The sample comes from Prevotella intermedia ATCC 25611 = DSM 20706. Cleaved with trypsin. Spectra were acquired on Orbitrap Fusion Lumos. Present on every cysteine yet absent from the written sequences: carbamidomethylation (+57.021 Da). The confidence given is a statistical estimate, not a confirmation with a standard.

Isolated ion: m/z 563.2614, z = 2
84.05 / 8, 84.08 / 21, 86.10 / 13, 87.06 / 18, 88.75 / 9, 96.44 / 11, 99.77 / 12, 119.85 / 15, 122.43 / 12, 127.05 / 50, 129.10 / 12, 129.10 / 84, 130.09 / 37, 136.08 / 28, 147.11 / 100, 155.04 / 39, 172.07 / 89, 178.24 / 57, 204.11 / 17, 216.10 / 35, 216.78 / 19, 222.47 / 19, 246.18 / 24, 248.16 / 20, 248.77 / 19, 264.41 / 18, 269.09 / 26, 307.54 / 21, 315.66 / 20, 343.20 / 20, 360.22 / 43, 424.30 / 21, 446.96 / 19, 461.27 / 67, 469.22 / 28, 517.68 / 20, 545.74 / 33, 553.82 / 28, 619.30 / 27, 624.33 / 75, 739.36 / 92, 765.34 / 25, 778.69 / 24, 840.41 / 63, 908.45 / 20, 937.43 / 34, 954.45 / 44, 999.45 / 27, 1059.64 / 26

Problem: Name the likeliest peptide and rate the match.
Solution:
* GNNTDYTNVK | 99%

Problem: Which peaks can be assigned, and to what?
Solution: 147.11 [y1], 246.18 [y2], 360.22 [y3], 461.27 [y4], 624.33 [y5], 739.36 [y6], 840.41 [y7], 954.45 [y8], 172.07 [b2], 129.10 [y1-H2O], 130.09 [y1-NH3], 343.20 [y3-NH3], 937.43 [y8-NH3], 469.22 [y8-NH3^2+], 155.04 [b2-NH3], 269.09 [b3-NH3], 216.10 [int. NT], 84.08 [immonium K-NH3], 87.06 [immonium N], 136.08 [immonium Y]

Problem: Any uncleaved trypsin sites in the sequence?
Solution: Count: 0.

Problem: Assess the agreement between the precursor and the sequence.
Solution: From the calculated m/z, 563.2622, an error of -1.4 ppm follows.

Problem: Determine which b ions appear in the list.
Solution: b2.